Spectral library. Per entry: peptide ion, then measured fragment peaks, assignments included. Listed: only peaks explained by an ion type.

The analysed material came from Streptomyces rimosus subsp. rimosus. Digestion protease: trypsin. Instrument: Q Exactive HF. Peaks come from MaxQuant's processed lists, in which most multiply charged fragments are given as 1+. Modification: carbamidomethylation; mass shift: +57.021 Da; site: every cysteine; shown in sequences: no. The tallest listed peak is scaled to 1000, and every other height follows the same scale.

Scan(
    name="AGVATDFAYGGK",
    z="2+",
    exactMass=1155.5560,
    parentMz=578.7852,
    msms=[(129.103,1000,"y1-H2O"),(228.135,961,"b3"),(929.437,804,"y9"),(424.220,632,"y4"),(147.113,612,"y1"),(858.398,593,"y8"),(120.081,556,"F immonium"),(84.082,543,"K-NH3 immonium"),(261.156,451,"y3"),(101.072,409,"a2"),(186.124,390,"y2-H2O"),(757.352,330,"y7"),(136.076,323,"Y immonium"),(642.325,314,"y6"),(495.259,248,"y5"),(911.420,229,"y9-H2O"),(171.113,229,"internal VA"),(200.140,201,"a3"),(129.066,172,"b2"),(204.136,169,"y2")]
)
Chance of being right: 0.99

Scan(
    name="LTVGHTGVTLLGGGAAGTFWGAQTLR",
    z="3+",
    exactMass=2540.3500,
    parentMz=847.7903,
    msms=[(1136.587,1000,"y10"),(831.450,854,"y7"),(645.370,699,"y6"),(1207.627,476,"y11"),(961.549,335,"b10-H2O"),(1092.646,319,"b11"),(978.519,308,"y8"),(1079.567,294,"y9"),(1449.729,262,"y15"),(866.477,241,"b9"),(1118.578,217,"y10-H2O"),(1263.711,208,"b14"),(175.119,182,"y1"),(765.427,157,"b8"),(1189.617,134,"y11-H2O"),(588.349,132,"y5"),(1431.716,128,"y15-H2O"),(979.561,111,"b10"),(1334.752,100,"b15"),(609.340,97,"b6"),(1206.688,95,"b13"),(517.313,91,"y4"),(215.139,88,"b2"),(389.252,82,"y3"),(951.568,82,"a10"),(1392.708,81,"y14"),(814.424,77,"y7-NH3"),(186.088,68,"internal GGA")]
)
Chance of being right: 0.99